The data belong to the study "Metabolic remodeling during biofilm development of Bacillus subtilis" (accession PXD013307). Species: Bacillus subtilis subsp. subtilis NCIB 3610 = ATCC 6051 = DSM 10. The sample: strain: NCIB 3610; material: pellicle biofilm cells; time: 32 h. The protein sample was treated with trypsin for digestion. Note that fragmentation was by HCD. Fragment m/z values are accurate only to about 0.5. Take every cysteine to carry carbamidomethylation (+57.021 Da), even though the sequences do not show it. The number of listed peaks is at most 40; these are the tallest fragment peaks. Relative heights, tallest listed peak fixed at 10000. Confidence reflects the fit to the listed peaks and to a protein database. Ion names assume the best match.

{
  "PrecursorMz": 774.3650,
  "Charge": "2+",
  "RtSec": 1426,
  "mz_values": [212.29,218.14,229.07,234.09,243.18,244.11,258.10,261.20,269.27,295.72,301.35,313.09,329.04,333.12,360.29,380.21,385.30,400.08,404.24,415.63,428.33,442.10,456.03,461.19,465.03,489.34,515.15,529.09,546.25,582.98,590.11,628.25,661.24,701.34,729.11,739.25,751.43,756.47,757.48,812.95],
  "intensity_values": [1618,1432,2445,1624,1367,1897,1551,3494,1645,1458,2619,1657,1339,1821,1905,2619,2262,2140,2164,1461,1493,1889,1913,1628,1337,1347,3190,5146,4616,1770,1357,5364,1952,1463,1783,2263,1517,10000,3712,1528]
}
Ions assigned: y2 +NK = 261.20, y3 +V = 360.29, b2 +NN = 229.07, y2-18 = 243.18, y2-17 = 244.11, y6 or b6-17 = 701.34
Peptide matches: {"NNFNNNENNLVNK": 0.90}
Molecular formula: C63H98N22O24
Calculated monoisotopic mass: 1546.7124 Da
Mass error: +1.9 ppm
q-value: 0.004
Neutral mass: 1546.715 Da
Residues the ladder does not order: F3-L10, N12-K13